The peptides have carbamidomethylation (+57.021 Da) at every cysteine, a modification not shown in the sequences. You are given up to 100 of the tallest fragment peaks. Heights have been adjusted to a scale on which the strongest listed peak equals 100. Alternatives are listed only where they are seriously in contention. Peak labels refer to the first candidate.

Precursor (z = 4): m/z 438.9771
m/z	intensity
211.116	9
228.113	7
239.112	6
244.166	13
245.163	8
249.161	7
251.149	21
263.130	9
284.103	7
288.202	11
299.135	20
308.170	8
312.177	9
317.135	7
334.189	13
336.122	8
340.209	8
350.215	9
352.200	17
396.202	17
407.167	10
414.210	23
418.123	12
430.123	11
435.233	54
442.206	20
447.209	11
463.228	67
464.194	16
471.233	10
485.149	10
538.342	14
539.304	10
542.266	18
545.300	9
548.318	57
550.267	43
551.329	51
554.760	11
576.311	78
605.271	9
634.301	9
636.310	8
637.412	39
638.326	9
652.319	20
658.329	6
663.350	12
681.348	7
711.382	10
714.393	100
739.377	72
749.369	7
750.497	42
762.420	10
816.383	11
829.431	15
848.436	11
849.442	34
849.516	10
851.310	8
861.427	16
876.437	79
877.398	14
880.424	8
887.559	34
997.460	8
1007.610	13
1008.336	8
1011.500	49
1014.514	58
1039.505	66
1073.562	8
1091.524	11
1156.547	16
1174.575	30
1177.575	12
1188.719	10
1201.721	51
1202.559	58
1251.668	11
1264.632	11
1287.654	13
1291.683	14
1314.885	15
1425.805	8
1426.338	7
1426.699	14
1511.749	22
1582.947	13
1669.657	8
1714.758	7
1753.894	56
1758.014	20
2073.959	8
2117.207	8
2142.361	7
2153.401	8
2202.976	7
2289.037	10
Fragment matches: [(244.166, "y2"), (551.329, "y5"), (714.393, "y6"), (1014.514, "y8"), (1177.575, "y9"), (463.228, "b4"), (576.311, "b5"), (739.377, "b6"), (876.437, "b7"), (1039.505, "b8"), (1202.559, "b9"), (658.329, "b10++"), (211.116, "y4-NH3++"), (1511.749, "y12-NH3"), (435.233, "a4"), (548.318, "a5"), (711.382, "a6"), (848.436, "a7"), (1011.500, "a8"), (1174.575, "a9"), (308.170, "internal IHG"), (334.189, "internal LTH-H2O"), (352.200, "internal LTH"), (414.210, "internal HIY"), (464.194, "internal YHY"), (471.233, "internal YIHG")]
Peptide call: [Gln->pyro-Glu]-QLTHIYHYYIHGPK
Conf.: confident
Modifications: cyclisation to pyroglutamate on the N-terminus
Chemical formula: C85H117N21O20
Bonds covered: 8 of 13
Protein match: Structural maintenance of chromosomes flexible hinge domain-containing protein 1 (Smchd1, Q6P5D8)
Protein's organism: Mus musculus
Stretches of unproven order: Q1-H4, H11-G12, P13-K14

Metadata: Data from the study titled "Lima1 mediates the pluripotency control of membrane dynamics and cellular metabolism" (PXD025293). Organism: Mus musculus. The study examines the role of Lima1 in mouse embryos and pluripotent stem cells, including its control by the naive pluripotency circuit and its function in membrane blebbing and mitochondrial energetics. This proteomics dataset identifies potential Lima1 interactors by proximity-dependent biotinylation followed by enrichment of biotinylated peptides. The sample: treatment: proximity-dependent biotinylation of Lima1 interactors; extract: anti-biotin antibody enrichment of biotinylated peptides. The digestion used trypsin. For these measurements the instrument was timsTOF Pro. The software merged each recognised isotope cluster into one peak at charge 1.